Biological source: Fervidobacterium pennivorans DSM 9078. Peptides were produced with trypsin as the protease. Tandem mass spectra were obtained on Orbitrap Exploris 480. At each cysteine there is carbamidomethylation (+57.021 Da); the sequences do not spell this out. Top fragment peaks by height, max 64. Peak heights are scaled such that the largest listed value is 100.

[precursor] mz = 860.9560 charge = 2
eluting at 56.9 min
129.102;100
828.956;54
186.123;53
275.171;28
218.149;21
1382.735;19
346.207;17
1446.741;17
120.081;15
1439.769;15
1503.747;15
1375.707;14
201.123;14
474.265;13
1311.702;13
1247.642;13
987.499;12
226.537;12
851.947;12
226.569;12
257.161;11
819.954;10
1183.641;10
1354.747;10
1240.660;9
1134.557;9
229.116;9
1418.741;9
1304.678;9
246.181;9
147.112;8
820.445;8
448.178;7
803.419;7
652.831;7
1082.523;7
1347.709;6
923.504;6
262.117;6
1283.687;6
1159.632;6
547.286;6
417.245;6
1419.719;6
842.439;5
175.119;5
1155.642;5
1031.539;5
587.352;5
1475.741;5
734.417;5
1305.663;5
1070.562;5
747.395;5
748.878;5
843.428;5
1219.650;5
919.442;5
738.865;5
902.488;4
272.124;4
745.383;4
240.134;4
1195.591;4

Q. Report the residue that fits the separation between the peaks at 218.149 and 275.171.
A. The two peaks differ by 57.022; this matches glycine (G), residue mass 57.021.

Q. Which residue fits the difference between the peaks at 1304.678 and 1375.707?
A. The distance between the peaks is 71.029, which fits the residue mass of alanine (A), 71.037.

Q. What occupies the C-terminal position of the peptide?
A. The residue is alanine (A).

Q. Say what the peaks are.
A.
218.149,y2 +KA
275.171,y3 +G
346.207,y4 +A
417.245,y5 +A
474.265,y6 +G
587.352,y7 +L
734.417,y8 +F
229.116,b2 +EV
987.499,b8
1134.557,b9 +F
1247.642,b10 +L
1304.678,b11 +G
652.831,b11^2
1375.707,b12 +A
1446.741,b13 +A
1503.747,b14 +G
257.161,y3-H2O
1475.741,y14-NH3
1070.562,b9-CH4SO
1183.641,b10-CH4SO
1240.660,b11-CH4SO
1311.702,b12-CH4SO
1382.735,b13-CH4SO
1439.769,b14-CH4SO
201.123,a2
1219.650,a10
1347.709,a12
1418.741,a13
828.956,precursor-CH4SO^2
851.947,precursor-H2O^2
120.081,Imm-F

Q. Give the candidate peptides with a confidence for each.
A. EVVM[Oxidation]NRLEFLGAAGKA
Estimated probability: 99%
Lower-ranked matches: -